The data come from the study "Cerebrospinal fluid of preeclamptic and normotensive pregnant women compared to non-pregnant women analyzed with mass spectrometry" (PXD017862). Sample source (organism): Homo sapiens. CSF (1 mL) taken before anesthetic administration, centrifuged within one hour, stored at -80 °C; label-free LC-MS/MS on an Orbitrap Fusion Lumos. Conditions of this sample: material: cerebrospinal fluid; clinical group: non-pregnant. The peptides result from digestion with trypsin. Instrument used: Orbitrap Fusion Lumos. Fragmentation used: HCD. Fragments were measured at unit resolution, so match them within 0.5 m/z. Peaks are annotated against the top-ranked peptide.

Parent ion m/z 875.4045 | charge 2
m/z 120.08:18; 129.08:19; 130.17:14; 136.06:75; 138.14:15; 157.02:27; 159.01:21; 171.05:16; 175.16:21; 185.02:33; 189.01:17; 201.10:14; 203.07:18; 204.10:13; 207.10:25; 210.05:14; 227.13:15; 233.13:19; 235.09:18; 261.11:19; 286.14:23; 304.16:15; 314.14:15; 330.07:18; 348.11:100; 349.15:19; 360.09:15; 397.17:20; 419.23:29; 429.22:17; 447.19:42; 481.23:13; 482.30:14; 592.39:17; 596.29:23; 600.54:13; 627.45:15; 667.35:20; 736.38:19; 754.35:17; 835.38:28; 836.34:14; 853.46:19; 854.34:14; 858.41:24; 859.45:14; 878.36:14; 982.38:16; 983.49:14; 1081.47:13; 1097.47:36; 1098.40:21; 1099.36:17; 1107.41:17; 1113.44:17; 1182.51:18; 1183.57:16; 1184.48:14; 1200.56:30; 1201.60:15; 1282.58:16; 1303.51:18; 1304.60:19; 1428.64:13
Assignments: 348.11 -> b3, 136.06 -> Imm-Y, 447.19 -> b4, 185.02 -> b2, 1200.56 -> b11, 419.23 -> a4, 157.02 -> a2, 207.10 -> y2, 1182.51 -> b11-H2O, 330.07 -> b3-H2O, 1303.51 -> y12, 1107.41 -> y10, 1113.44 -> b10, 189.01 -> y2-H2O, 429.22 -> b4-H2O, 1183.57 -> b11-H2O isotope, 1201.60 -> b11 isotope, 1428.64 -> b13
Putative peptide: SPYVPVHFDASVEDST
Conf.: 99%
PTMs: none
Error: +2.9 ppm
Explained intensity: 39%
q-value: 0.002
Measured neutral mass: 1748.794 Da
Termini: one end was not made by the enzyme
Order not shown by the fragments: S1-P2, P5-V6, H7-A10, V12-E13, S15-T16